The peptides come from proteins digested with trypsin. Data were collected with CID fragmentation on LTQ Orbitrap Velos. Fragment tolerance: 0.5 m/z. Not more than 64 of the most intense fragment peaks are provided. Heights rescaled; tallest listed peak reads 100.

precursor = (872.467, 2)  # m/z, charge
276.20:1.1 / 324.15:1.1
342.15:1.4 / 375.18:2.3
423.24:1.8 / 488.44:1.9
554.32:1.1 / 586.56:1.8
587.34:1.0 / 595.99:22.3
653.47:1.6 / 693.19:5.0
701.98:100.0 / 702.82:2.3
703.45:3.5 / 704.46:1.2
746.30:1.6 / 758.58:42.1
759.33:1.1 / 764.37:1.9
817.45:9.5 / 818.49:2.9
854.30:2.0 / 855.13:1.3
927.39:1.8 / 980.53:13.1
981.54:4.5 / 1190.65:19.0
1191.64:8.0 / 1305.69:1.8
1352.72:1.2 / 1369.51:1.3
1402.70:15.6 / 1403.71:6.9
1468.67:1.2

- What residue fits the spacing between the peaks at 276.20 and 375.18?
  Delta = 98.98; match: valine (V) (residue mass 99.07).

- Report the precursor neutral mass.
  First m/z − 1.00728, then × 2: 1742.919 Da.

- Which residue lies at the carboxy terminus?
  R (arginine).

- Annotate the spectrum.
  276.20 y2 +TR | 375.18 y3 +V | 703.45 y6 +SQL | 817.45 y7 +N | 980.53 y8 +Y | 1190.65 y10 +PL | 595.99 y10(2+) | 1402.70 y12 +PD | 701.98 y12(2+) | 758.58 y13(2+) +L | 342.15 b3 +EVL | 554.32 b5 +PD | 764.37 b7 +PL | 324.15 b3-H2O | 704.46 y6 M+1 | 818.49 y7 M+1 | 981.54 y8 M+1 | 1191.64 y10 M+1 | 1403.71 y12 M+1

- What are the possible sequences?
  EVLPDPLYNSQLVTR
Assignment confidence: confident

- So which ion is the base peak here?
  m/z: 701.98 | Ion: y12(2+) | Description: the last 12 residues (PDPLYNSQLVTR), charge 2+

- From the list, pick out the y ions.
  y2, y3, y6, y7, y8, y10, y12 and y13.

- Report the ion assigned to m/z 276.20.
  m/z 276.20 is identified as y2, representing the last 2 residues (TR), charge 1+.

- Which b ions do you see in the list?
  b3, b5 and b7.